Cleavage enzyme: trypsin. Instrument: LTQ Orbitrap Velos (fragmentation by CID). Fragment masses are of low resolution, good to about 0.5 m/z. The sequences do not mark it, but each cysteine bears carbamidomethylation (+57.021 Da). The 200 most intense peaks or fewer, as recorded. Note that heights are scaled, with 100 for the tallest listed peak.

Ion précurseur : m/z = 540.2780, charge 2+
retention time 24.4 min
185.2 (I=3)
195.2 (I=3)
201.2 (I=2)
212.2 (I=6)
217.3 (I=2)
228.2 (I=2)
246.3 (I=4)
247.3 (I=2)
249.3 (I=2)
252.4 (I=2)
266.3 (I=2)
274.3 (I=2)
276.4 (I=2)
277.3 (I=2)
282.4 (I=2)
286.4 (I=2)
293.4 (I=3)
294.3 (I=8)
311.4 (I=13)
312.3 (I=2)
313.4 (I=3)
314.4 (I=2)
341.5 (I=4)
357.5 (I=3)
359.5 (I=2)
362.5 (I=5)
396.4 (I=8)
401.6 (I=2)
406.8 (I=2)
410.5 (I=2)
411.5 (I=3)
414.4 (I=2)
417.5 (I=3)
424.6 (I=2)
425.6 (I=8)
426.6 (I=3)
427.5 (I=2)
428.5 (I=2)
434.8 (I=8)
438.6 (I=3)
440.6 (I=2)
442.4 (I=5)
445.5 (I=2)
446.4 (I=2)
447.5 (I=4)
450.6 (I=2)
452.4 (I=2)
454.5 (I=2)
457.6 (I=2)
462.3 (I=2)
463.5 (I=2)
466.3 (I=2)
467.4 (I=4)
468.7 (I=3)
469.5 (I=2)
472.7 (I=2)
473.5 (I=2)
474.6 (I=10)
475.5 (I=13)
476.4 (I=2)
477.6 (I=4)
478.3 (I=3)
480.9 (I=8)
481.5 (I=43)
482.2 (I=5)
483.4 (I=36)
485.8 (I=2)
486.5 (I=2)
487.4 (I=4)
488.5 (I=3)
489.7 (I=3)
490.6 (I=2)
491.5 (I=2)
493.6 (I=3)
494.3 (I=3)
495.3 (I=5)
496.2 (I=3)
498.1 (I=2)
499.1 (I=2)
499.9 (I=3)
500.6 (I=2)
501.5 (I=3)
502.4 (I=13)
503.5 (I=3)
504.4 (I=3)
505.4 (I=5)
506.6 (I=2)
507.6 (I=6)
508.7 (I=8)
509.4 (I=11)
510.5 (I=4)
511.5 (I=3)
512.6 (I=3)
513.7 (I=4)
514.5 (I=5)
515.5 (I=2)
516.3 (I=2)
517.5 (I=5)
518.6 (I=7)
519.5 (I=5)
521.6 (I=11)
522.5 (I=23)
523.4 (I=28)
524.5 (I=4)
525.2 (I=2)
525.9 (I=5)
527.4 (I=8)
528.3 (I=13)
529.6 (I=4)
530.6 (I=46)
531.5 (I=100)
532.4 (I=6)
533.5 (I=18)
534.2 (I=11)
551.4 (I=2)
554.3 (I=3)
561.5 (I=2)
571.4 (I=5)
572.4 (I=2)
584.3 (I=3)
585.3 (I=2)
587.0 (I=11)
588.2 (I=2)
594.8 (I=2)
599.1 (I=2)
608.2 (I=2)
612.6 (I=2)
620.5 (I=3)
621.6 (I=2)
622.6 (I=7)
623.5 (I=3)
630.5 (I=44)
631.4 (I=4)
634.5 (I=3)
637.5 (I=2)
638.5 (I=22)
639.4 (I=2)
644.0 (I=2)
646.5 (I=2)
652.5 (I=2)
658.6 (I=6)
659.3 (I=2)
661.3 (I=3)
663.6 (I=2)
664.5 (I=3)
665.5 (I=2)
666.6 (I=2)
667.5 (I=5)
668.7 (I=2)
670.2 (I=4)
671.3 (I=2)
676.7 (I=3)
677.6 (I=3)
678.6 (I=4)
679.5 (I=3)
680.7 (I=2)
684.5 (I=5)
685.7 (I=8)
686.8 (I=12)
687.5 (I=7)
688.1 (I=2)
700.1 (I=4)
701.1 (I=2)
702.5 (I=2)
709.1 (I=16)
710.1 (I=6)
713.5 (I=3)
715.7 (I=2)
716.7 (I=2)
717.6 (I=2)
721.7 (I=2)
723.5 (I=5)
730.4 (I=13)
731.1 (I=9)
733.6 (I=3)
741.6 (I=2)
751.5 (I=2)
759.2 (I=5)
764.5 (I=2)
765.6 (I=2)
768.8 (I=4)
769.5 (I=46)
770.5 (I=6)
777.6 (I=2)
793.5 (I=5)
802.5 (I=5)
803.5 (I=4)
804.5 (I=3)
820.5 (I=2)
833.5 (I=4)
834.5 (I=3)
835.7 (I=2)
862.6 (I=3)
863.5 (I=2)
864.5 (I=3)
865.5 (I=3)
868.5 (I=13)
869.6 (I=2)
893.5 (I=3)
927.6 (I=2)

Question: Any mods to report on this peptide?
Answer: Yes - a heavy SILAC label on K9.

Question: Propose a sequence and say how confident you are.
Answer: NPVMELNEK[Label:13C(6)]
Reliability: confident
Could also be: none found

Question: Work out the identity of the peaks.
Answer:
| m/z | ion |
|---|---|
| 195.2 | b2-NH3 |
| 212.2 | b2 |
| 311.4 | b3 |
| 396.4 | y3 |
| 434.8 | y7(2+) |
| 442.4 | b4 |
| 483.4 | y8(2+) |
| 509.4 | y4 |
| 510.5 | y4 13C |
| 531.5 | precursor-H2O(2+) |
| 571.4 | b5 |
| 572.4 | b5 13C |
| 638.5 | y5 |
| 639.4 | y5 13C |
| 684.5 | b6 |
| 751.5 | y6-H2O |
| 769.5 | y6 |
| 868.5 | y7 |
| 869.6 | y7 13C |
| 927.6 | b8 |

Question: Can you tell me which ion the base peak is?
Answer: The ion at m/z 531.5 is precursor-H2O(2+), corresponding to the whole peptide after loss of water.